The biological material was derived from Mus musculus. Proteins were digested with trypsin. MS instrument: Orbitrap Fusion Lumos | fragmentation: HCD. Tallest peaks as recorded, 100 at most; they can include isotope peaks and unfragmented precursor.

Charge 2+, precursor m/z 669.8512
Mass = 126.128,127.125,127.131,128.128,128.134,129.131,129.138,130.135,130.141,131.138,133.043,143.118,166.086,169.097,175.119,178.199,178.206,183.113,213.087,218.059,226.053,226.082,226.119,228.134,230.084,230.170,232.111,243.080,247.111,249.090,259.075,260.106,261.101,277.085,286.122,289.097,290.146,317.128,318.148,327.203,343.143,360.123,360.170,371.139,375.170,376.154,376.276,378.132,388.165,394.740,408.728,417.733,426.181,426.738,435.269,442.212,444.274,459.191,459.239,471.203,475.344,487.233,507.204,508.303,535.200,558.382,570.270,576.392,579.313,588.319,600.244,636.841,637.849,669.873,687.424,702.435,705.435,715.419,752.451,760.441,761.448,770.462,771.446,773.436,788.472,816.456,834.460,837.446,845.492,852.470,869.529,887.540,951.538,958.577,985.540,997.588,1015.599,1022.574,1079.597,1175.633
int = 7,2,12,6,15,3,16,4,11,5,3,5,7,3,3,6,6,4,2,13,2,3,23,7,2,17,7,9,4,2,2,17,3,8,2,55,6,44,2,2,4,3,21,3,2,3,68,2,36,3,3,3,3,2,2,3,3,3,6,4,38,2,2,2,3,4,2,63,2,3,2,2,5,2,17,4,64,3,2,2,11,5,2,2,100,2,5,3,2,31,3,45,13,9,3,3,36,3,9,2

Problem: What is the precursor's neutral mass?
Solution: Evaluating 2 × (m/z − 1.00728) gives 1337.688 Da.

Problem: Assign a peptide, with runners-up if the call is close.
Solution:
- VC[+57.0215]GAVM[+15.9949]ETVK[+229.1629] [0.99]

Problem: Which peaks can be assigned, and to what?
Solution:
126.128,reporter ion
127.125,reporter ion
127.131,reporter ion
128.128,reporter ion
128.134,reporter ion
129.131,reporter ion
129.138,reporter ion
130.135,reporter ion
130.141,reporter ion
131.138,reporter ion
133.043,immonium C(cam)
218.059,int. C[+57.0215]G
228.134,int. GAV
230.170,cleaved tag
232.111,a2
247.111,int. VM[+15.9949]
249.090,int. M[+15.9949]E-CO
259.075,int. M[+15.9949]E-H2O
260.106,b2
277.085,int. M[+15.9949]E
289.097,int. C[+57.0215]GA
317.128,b3
318.148,int. AVM[+15.9949]
360.123,int. M[+15.9949]ET-H2O
360.170,a4
375.170,int. GAVM[+15.9949]
376.154,int. VM[+15.9949]E
376.276,y1
378.132,int. M[+15.9949]ET
388.165,b4
394.740,y5-CH4SO++
417.733,y5-H2O++
426.738,y5++
459.239,a5
475.344,y2
487.233,b5
558.382,y3-H2O
570.270,b6-CH4SO
576.392,y3
637.849,parent-CH4SO++
687.424,y4-H2O
705.435,y4
788.472,y5-CH4SO
834.460,y5-H2O
852.470,y5
887.540,y6-CH4SO
951.538,y6
958.577,y7-CH4SO
1015.599,y8-CH4SO
1022.574,y7
1079.597,y8
1175.633,y9-CH4SO